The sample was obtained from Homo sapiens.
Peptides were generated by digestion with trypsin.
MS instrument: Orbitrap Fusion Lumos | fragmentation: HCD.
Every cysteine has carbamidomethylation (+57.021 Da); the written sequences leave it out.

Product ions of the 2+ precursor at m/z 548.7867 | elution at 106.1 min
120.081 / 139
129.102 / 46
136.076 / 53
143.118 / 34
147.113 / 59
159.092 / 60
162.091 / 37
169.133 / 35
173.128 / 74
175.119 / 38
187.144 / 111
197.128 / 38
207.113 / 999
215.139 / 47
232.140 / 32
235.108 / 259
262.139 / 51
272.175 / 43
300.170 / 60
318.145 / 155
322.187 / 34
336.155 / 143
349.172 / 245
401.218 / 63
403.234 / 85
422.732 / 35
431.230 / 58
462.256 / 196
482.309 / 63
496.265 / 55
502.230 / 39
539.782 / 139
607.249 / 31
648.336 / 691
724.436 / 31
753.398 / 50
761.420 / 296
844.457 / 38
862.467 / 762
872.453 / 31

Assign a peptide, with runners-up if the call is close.
SFTIWLSDK, probability 99%

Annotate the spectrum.
- 120.081: imm(F)
- 129.102: y1-H2O
- 147.113: y1
- 159.092: imm(W)
- 187.144: int. TI-CO
- 197.128: int. TI-H2O
- 207.113: a2
- 215.139: int. TI
- 235.108: b2
- 262.139: y2
- 272.175: int. IW-CO
- 300.170: int. IW
- 318.145: b3-H2O
- 336.155: b3
- 349.172: y3
- 401.218: int. TIW
- 422.732: y7-H2O++
- 431.230: b4-H2O
- 462.256: y4
- 496.265: y8-H2O++
- 502.230: int. WLSD
- 539.782: prec-H2O++
- 648.336: y5
- 761.420: y6
- 844.457: y7-H2O
- 862.467: y7

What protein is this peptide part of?
Desmocollin-3 (DSC3, Q14574), residues 93 to 101.

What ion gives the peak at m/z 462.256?
Assignment for m/z 462.256: y4, i.e. the last 4 residues (LSDK), charge 1+.

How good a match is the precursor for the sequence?
The computed m/z is 548.7873; the error is therefore -1.1 ppm.